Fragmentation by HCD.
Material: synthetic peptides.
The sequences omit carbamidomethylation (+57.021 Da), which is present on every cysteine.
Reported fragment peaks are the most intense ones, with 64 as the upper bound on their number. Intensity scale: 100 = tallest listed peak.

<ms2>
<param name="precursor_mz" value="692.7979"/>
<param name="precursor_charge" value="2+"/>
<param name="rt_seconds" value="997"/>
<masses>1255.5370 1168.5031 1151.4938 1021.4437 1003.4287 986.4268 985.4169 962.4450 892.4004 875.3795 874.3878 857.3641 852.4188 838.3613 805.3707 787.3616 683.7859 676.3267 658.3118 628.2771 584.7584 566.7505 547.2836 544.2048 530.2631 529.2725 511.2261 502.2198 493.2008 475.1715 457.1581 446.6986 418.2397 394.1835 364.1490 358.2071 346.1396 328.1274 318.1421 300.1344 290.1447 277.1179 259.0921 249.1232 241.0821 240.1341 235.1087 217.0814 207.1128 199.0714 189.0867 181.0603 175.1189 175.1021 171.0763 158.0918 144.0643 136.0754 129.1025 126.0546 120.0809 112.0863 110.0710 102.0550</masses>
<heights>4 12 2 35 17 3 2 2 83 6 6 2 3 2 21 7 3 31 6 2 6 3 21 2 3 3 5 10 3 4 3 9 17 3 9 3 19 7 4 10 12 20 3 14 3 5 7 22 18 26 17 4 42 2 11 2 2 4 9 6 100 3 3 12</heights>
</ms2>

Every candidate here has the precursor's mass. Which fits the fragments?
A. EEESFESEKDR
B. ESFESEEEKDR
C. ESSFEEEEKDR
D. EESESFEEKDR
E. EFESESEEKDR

B

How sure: very high, 99%
Peak identities:
175.1189	y1
290.1447	y2
418.2397	y3
547.2836	y4
676.3267	y5
805.3707	y6
892.4004	y7
446.6986	y7²⁺
1021.4437	y8
511.2261	y8²⁺
1168.5031	y9
584.7584	y9²⁺
1255.5370	y10
628.2771	y10²⁺
217.0814	b2
364.1490	b3
493.2008	b4
158.0918	y1-NH3
529.2725	y4-H2O
530.2631	y4-NH3
658.3118	y5-H2O
787.3616	y6-H2O
394.1835	y6-H2O²⁺
874.3878	y7-H2O
875.3795	y7-NH3
1003.4287	y8-H2O
502.2198	y8-H2O²⁺
1151.4938	y9-NH3
199.0714	b2-H2O
346.1396	b3-H2O
102.0550	a1
189.0867	a2
683.7859	p-H2O²⁺
207.1128	int. SF-CO
235.1087	int. SF
241.0821	int. EE-H2O
249.1232	int. FE-CO
259.0921	int. EE
277.1179	int. FE
112.0863	imm. R-NH3
120.0809	imm. F